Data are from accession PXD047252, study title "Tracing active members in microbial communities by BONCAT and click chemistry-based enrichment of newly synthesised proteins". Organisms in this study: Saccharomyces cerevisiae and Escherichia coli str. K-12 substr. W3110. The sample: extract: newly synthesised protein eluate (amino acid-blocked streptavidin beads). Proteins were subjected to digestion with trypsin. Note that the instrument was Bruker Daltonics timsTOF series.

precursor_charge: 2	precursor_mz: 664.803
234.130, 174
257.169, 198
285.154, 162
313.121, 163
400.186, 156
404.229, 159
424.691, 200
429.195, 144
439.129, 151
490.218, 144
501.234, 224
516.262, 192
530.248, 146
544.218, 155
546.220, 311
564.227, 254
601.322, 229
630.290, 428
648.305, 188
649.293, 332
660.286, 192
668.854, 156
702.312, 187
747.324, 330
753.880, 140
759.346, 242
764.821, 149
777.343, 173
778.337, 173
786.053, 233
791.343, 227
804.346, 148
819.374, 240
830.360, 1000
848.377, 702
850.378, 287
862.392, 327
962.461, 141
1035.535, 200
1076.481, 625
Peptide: AGGVFTDEAIDAY 75%
Labelled peaks:
234.130, 174 "none"
257.169, 198 "none"
285.154, 162 "b4"
313.121, 163 "none"
400.186, 156 "none"
404.229, 159 "none"
424.691, 200 "none"
429.195, 144 "int DEAI"
439.129, 151 "none"
490.218, 144 "none"
501.234, 224 "none"
516.262, 192 "none"
530.248, 146 "none"
544.218, 155 "none"
546.220, 311 "none"
564.227, 254 "none"
601.322, 229 "none"
630.290, 428 "b7-H2O"
648.305, 188 "b7"
649.293, 332 "none"
660.286, 192 "none"
668.854, 156 "none"
702.312, 187 "none"
747.324, 330 "none"
753.880, 140 "none"
759.346, 242 "b8-H2O"
764.821, 149 "none"
777.343, 173 "b8"
778.337, 173 "y7-H2O"
786.053, 233 "none"
791.343, 227 "none"
804.346, 148 "none"
819.374, 240 "none"
830.360, 1000 "b9-H2O"
848.377, 702 "b9"
850.378, 287 "none"
862.392, 327 "none"
962.461, 141 "none"
1035.535, 200 "none"
1076.481, 625 "b11"